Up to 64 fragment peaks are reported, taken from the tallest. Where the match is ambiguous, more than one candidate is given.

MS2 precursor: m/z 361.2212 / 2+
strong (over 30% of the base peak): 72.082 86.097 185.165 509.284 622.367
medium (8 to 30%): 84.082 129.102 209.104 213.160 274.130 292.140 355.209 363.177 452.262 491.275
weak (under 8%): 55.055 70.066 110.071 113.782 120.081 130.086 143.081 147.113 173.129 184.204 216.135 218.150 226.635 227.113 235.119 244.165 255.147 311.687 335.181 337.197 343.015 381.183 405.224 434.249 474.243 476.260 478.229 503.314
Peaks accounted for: 147.113 -> y1, 218.150 -> y2, 355.209 -> y3, 452.262 -> y4, 226.635 -> y4++, 509.284 -> y5, 255.147 -> y5++, 622.367 -> y6, 311.687 -> y6++, 213.160 -> b2, 129.102 -> y1-H2O, 130.086 -> y1-NH3, 337.197 -> y3-H2O, 434.249 -> y4-H2O, 185.165 -> a2, 209.104 -> internal-HA, 235.119 -> internal-PH, 292.140 -> internal-GPH, 363.177 -> internal-GPHA, 405.224 -> internal-LGPH, 70.066 -> Imm-P, 72.082 -> Imm-V, 84.082 -> Imm-K-NH3, 86.097 -> Imm-L/I, 110.071 -> Imm-H
Peptide call: VLGPHAK
How sure: near certain, 99%
Could also be: nothing close
Elemental formula: C33H56N10O8 | Theoretical neutral mass: 720.4283 Da | Backbone bonds with an ion: 6 of 6 | Measured neutral mass: 720.428 Da | Order not shown by the fragments: none

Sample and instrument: Proteins were cut into peptides with trypsin. Data acquired on Q Exactive HF.